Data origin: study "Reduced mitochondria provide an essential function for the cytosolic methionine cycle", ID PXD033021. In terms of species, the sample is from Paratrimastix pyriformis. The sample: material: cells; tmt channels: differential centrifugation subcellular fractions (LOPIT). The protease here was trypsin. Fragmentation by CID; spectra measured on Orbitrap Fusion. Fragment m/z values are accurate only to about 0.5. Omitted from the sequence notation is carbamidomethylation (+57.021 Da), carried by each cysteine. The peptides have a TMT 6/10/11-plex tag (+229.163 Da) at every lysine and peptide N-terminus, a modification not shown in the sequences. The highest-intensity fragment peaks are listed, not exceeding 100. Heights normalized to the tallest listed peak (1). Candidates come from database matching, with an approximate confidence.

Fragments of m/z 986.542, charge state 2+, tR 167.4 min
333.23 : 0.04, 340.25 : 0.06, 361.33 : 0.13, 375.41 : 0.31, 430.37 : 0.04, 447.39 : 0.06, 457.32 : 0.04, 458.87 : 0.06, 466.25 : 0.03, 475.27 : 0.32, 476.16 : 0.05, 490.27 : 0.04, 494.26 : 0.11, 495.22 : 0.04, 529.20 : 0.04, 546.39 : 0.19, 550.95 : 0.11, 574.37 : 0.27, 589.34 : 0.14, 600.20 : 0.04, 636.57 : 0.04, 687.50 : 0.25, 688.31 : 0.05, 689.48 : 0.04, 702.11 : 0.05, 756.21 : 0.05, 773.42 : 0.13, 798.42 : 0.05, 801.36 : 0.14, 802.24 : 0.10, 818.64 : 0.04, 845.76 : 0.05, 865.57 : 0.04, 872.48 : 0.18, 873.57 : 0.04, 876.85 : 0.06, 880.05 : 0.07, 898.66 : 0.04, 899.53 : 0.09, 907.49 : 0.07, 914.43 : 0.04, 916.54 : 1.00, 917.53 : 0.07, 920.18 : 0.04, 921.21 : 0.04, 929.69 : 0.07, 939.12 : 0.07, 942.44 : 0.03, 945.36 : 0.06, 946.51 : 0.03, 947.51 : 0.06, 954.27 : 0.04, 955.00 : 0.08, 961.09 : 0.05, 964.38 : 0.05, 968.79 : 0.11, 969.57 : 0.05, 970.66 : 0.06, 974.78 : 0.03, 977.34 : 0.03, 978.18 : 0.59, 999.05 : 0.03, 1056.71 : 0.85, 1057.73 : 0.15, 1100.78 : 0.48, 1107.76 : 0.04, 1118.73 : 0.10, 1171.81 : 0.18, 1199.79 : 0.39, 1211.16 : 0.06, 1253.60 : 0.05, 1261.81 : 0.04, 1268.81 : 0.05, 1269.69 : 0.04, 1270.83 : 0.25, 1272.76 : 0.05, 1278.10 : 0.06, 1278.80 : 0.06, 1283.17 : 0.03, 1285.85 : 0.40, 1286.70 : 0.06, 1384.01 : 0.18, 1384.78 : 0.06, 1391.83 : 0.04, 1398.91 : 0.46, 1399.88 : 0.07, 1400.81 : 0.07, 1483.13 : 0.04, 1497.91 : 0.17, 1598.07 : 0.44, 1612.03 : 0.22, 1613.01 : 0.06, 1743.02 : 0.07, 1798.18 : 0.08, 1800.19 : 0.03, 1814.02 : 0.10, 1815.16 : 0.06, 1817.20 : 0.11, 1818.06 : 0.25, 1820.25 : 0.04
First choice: MNVLNDALVAIVN(+0.98)AER
ID confidence: 0.99
Modifications: deamidation on N13
Chemical formula: C82[13C]4H147N22[15N]O27S
Backbone bonds with an ion: 13 of 15
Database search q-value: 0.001
Species: Paratrimastix pyriformis
Neutral mass: 1971.069 Da
Order taken from the database: A7-L8, A14-E15
Peak identities:
916.54 b6
1056.71 y10
1100.78 b8
1398.91 y13
1598.07 b13
1285.85 y12
1199.79 b9
475.27 b2
375.41 y3
574.37 b3
1270.83 b10
687.50 b4
1612.03 y15
546.39 a3
872.48 y8
1384.01 b11
1171.81 y11
1497.91 y14
1057.73 y10 isotope
801.36 b5
589.34 y5
773.42 y7
361.33 b1
968.79 y9-NH3
899.53 b6-NH3
1798.18 b15
1399.88 y13 isotope
917.53 b6 isotope
447.39 a2
970.66 b7-NH3
1613.01 y15 isotope
1286.70 y12 isotope
1268.81 y12-NH3
476.16 b2 isotope
688.31 b4 isotope
1483.13 b12
457.32 b2-H2O
873.57 y8 isotope
1269.69 y12-NH3 isotope
333.23 a1
490.27 y4
898.66 b6-H2O